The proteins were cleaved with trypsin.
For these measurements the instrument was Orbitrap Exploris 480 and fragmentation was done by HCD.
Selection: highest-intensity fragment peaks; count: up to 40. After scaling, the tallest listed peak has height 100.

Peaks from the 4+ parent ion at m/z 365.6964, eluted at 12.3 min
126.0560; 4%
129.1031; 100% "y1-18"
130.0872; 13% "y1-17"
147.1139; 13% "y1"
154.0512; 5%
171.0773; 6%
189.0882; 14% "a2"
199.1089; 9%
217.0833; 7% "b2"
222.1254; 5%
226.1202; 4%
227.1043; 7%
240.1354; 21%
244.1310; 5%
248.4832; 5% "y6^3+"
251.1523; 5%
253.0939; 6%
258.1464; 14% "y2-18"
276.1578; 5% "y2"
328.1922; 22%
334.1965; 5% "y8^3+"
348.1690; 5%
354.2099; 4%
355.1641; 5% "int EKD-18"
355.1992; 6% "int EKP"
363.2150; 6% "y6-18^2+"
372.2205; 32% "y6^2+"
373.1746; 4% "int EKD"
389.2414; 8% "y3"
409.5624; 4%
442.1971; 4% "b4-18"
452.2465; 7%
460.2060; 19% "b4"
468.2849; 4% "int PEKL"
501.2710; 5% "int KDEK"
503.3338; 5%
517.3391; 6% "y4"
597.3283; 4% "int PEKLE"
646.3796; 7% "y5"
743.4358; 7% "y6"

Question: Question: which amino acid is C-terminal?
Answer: Lysine, written K.

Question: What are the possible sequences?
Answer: SEKDEKPEKLEK
Probability: 0.99

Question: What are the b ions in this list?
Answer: b2 and b4.

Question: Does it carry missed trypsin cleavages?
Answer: It contains 2, located after K3 and K9.

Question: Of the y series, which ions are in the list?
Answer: y1, y2, y3, y4, y5, y6 and y8.

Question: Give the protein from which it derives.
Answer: AT-rich interactive domain-containing protein 4A isoform X2 (LOC113504862, A0A7E5WQX1), residues 433 to 444.